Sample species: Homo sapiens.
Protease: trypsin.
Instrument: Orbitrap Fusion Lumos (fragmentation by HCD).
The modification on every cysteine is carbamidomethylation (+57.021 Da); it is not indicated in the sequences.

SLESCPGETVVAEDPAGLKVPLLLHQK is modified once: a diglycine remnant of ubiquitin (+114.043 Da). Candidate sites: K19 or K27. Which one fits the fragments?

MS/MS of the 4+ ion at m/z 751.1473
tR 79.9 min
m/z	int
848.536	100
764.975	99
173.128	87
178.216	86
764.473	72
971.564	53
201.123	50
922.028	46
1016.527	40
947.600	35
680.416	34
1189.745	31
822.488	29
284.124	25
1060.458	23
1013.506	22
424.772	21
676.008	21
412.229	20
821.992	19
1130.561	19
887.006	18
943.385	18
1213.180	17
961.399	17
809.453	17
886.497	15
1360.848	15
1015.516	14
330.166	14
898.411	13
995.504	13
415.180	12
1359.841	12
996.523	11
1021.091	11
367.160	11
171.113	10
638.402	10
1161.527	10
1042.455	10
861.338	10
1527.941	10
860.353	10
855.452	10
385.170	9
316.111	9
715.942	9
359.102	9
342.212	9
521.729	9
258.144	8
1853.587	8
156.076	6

The modification must be on K19, not on K27, to fit y7++ at 424.772, y7 at 848.536 and y8 at 947.600. The position is K19, as in SLESCPGETVVAEDPAGLK[+114.0429]VPLLLHQK.

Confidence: 0.99
Ion assignments:
y3	412.229
y5	638.402
y7	848.536
y7++	424.772
y8	947.600
y9	1189.745
y11	1359.841
y11++	680.416
y12++	715.942
y13	1527.941
y13++	764.473
y14++	821.992
y15++	886.497
y16++	922.028
y17++	971.564
y18++	1021.091
y22++	1213.180
b2	201.123
b3	330.166
b8	860.353
b9	961.399
b10	1060.458
y2-NH3	258.144
b9-H2O	943.385
b10-H2O	1042.455
a2	173.128
int(VA)	171.113
int(PGE)	284.124
int(AED)	316.111
int(K[+114.0429]V)	342.212
int(PGET)	385.170
int(VAED)	415.180
y13++ isotope	764.975
y14++ isotope	822.488
y15++ isotope	887.006
y11 isotope	1360.848